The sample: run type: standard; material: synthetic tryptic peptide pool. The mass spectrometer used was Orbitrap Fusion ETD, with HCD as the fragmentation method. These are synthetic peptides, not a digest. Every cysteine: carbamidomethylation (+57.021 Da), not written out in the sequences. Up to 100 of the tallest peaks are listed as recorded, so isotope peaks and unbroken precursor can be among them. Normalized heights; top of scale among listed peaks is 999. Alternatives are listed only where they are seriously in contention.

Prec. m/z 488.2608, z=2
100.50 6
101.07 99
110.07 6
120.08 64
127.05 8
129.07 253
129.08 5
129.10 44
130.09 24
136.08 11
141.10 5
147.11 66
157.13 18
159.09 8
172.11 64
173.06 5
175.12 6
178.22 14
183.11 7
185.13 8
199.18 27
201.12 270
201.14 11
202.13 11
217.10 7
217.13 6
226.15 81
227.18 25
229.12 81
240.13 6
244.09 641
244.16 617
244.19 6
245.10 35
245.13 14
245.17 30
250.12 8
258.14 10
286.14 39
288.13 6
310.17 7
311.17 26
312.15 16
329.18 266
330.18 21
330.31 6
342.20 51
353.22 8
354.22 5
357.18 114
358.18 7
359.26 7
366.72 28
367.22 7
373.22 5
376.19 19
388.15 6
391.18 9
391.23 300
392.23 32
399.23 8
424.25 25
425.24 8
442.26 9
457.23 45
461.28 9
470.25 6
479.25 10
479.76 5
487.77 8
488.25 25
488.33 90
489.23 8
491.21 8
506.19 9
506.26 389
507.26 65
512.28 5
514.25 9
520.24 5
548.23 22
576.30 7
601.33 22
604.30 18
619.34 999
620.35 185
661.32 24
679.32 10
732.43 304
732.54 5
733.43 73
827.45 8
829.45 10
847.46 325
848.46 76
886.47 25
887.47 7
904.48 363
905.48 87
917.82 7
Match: AGDIIDFPK [very strong]
Modified residues: none; Elemental formula: C45H70N10O14; Precursor error: -0.3 ppm; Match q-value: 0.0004; Peptide ends: one end was not made by the enzyme
Peak annotations:
147.11 y1+
244.16 y2+
391.23 y3+
506.26 y4+
619.34 y5+
310.17 y5++
732.43 y6+
366.72 y6++
847.46 y7+
904.48 y8+
129.07 b2+
244.09 b3+
357.18 b4+
129.10 y1-H2O+
130.09 y1-NH3+
226.15 y2-H2O+
373.22 y3-H2O+
488.25 y4-H2O+
601.33 y5-H2O+
829.45 y7-H2O+
886.47 y8-H2O+
101.07 a2+
329.18 a4+
479.25 p-H2O++
173.06 int(GD)
199.18 int(II-CO)
201.12 int(DI-CO)
217.13 int(FP-CO)
227.18 int(II)
229.12 int(DI)
245.13 int(FP)
286.14 int(GDI)
342.20 int(DII)
376.19 int(IDF)
399.23 int(GDII)
457.23 int(DIID)
120.08 imm(F)
202.13 int(DI-CO) isotope
245.10 b3+ isotope
330.18 a4+ isotope
358.18 b4+ isotope
367.22 y6++ isotope
392.23 y3+ isotope
479.76 p-H2O++ isotope
507.26 y4+ isotope
620.35 y5+ isotope
733.43 y6+ isotope
848.46 y7+ isotope
887.47 y8-H2O+ isotope
905.48 y8+ isotope